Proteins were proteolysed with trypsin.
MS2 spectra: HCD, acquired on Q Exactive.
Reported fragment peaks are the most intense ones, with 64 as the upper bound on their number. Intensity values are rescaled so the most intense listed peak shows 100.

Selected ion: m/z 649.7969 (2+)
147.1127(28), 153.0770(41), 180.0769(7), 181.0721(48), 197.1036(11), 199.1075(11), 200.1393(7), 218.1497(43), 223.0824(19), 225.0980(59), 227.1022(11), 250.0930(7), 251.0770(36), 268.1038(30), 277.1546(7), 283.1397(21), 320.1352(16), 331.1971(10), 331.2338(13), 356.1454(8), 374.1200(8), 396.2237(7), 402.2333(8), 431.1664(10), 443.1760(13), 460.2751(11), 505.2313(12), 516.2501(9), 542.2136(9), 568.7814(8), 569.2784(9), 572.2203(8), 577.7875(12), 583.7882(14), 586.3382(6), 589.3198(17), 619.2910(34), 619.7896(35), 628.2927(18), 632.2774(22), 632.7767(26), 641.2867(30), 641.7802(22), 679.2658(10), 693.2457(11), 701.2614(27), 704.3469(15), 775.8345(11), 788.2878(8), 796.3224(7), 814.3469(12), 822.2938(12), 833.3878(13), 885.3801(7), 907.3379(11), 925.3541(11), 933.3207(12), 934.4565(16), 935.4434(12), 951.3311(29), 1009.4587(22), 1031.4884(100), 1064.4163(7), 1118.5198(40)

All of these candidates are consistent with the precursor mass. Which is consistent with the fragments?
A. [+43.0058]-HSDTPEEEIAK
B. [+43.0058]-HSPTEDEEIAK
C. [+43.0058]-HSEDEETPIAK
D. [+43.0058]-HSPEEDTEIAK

B = [+43.0058]-HSPTEDEEIAK. Counting the matched b and y ions gives 10 for A, 12 for B, 8 for C and 9 for D.

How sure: fairly confident, 90%
Marked peaks:
y1	147.1127
a1	153.0770
b1	181.0721
y2-H2O	200.1393
y2	218.1497
b2-H2O	250.0930
b2	268.1038
y3	331.2338
internal EDE	374.1200
internal PTED	443.1760
y4	460.2751
y9^2	516.2501
internal PTEDE	572.2203
y5	589.3198
precursor-NH3^2	641.2867
internal PTEDEE	701.2614
y6	704.3469
y7	833.3878
y9	1031.4884
y10	1118.5198